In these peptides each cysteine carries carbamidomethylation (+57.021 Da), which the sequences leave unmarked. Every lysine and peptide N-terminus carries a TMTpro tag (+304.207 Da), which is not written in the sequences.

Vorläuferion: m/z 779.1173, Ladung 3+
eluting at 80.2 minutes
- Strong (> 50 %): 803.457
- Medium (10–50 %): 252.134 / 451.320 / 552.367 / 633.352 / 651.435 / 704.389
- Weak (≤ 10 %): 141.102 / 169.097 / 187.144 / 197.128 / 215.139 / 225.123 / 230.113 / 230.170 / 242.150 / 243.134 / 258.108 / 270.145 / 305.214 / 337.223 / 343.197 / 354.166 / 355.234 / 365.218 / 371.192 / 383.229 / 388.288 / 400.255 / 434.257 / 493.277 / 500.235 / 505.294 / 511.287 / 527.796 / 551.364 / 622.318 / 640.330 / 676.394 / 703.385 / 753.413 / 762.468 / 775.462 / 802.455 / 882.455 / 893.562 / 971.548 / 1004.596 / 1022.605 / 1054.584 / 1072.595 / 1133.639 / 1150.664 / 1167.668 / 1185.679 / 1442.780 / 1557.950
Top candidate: EAQAVPATLQELEVTK
Confidence: confident, 99%
Not ruled out: -
Cleavages seen: 13 of 15
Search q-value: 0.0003
Order not fixed by the main ion series: P6-A7, L12-E13
Assignments:
- 141.10: internal PA-CO
- 169.10: internal PA
- 187.14: internal TL-CO
- 197.13: internal VP
- 215.14: internal TL
- 225.12: internal EL-H2O
- 230.11: internal QE-CO
- 242.15: internal LQ
- 243.13: internal EL
- 252.13: internal PAT-H2O
- 258.11: internal QE
- 270.15: internal PAT
- 305.21: intact tag
- 343.20: internal TLQ
- 371.19: internal LQE
- 383.23: internal PATL
- 434.26: b(1)
- 451.32: y(1)
- 500.24: internal QELE
- 505.29: b(2)
- 511.29: internal PATLQ
- 552.37: y(2)
- 633.35: b(3)
- 640.33: internal PATLQE
- 651.44: y(3)
- 676.39: a(4)
- 704.39: b(4)
- 762.47: y(4)-H2O
- 775.46: a(5)
- 803.46: b(5)
- 893.56: y(5)
- 971.55: b(7)
- 1004.60: y(6)-H2O
- 1022.61: y(6)
- 1054.58: b(8)-H2O
- 1072.60: b(8)
- 1133.64: y(7)-NH3
- 1150.66: y(7)
- 1167.67: b(9)-H2O
- 1185.68: b(9)
- 1442.78: b(11)

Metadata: In terms of species, the sample is from Rattus norvegicus. Conditions of this sample: material: hippocampus; time: young adult (8 weeks old at start); tmt mix: ethanol gavage and water gavage rats; fraction: 20. Protease: trypsin. The mass spectrometer was Q Exactive HF.